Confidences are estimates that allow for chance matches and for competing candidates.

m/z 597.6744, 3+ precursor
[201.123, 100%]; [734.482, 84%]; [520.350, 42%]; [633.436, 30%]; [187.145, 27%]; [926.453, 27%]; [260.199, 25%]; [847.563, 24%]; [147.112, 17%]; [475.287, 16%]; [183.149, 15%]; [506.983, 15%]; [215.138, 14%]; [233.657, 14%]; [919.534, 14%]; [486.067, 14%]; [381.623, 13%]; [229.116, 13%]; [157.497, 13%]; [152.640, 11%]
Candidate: DILKDEETLTLFLIK
Match confidence: almost certain
Modifications: none
Formula: C83H139N17O26
Mass error: -3.5 ppm
Protein match: Retinal-specific phospholipid-transporting ATPase ABCA4 (ABCA4, P78363)
Protein positions: 155-169
Taxon: Homo sapiens
Residues the ladder does not order: D1-I2, L3-T8
Interpreted peaks:
- y1, 147.112
- y3²⁺, 187.145
- a2, 201.123
- internal TL, 215.138
- b2, 229.116
- y2, 260.199
- y4, 520.350
- y5, 633.436
- y6, 734.482
- y7, 847.563
- b8-H2O, 926.453

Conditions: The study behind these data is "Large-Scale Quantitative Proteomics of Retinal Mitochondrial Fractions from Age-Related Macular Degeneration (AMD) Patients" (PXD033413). The sample was taken from Homo sapiens. Experimental condition: material: retinal pigment epithelium, organelle-enriched fraction; clinical group: early AMD (Minnesota Grading System stage 2). The peptides result from digestion with trypsin. The peptides were measured on Orbitrap Fusion Lumos.